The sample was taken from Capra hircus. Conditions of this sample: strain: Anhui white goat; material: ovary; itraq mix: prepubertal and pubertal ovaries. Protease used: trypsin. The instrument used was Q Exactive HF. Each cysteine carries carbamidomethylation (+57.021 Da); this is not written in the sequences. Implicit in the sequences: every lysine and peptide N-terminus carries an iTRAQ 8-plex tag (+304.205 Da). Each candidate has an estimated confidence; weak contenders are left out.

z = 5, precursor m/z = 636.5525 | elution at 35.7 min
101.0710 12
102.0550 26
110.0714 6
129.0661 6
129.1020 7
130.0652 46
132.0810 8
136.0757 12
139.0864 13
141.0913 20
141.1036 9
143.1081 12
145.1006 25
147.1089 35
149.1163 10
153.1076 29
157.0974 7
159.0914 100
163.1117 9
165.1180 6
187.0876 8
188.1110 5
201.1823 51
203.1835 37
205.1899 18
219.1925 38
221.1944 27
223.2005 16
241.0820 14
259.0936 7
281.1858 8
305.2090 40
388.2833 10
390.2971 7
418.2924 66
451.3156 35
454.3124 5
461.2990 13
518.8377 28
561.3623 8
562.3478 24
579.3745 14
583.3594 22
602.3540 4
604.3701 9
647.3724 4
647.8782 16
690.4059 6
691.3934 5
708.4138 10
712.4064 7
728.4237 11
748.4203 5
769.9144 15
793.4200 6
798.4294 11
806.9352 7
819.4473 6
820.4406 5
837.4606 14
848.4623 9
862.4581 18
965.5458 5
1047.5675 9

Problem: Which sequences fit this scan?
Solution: LWKEEEDGQWKEEQK
Match probability: 99%

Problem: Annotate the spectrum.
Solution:
101.0710 imm Q
102.0550 imm E
159.0914 imm W
305.2090 tag ion
390.2971 a1
418.2924 b1
451.3156 y1
518.8377 b3^2
561.3623 y2-H2O
562.3478 y2-NH3
579.3745 y2
583.3594 b4^2
604.3701 b2
647.8782 b5^2
690.4059 y3-H2O
691.3934 y3-NH3
708.4138 y3
712.4064 b6^2
728.4237 y6^2
748.4203 internal WKE
769.9144 b7^2
798.4294 b8^2
819.4473 y4-H2O
820.4406 y4-NH3
837.4606 y4
862.4581 b9^2

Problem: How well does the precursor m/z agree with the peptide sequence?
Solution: The theoretical m/z is 636.5549, which gives an error of -3.8 ppm.

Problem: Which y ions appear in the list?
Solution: y1, y2, y3, y4 and y6.

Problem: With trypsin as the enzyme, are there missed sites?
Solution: 2, after K3 and K11.